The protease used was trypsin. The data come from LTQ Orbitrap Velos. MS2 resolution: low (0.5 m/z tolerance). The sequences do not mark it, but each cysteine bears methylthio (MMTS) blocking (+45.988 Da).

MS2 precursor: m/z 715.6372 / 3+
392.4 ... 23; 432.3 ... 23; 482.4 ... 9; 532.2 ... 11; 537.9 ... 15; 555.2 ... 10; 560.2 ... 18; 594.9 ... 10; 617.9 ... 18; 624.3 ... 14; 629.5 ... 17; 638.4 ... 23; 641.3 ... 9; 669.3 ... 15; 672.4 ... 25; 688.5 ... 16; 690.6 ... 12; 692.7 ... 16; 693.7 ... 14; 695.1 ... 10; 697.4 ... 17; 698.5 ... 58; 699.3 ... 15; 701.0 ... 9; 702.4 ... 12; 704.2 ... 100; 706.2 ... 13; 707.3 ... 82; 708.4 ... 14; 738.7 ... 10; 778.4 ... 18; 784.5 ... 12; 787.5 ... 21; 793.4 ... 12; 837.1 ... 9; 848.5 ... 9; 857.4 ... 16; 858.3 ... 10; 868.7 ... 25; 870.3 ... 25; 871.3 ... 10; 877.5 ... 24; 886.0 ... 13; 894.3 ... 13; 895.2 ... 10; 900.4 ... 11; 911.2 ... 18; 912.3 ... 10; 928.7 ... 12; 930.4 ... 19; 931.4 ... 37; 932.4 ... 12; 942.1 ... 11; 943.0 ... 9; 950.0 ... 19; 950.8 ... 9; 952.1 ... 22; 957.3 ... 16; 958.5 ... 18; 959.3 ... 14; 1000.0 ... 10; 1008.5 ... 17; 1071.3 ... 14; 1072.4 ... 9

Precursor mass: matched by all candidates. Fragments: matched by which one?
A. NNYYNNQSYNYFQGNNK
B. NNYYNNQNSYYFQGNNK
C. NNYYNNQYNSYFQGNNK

The peptide is NNYYNNQYNSYFQGNNK (C).

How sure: 99%
Annotation: y4 at 432.3, y5 at 560.2, y6 at 707.3, y7 at 870.3, y8 at 957.3, y9 at 1071.3, y10(2+) at 617.9, y12(2+) at 738.7, b4 at 555.2, b5 at 669.3, b7 at 911.2, b8(2+) at 537.9, b9(2+) at 594.9, b10(2+) at 638.4, b12(2+) at 793.4, b13(2+) at 857.4, b14(2+) at 886.0, b16(2+) at 1000.0, b7-NH3 at 894.3, y6 13C at 708.4, y7 13C at 871.3, b7 13C at 912.3, y9 13C at 1072.4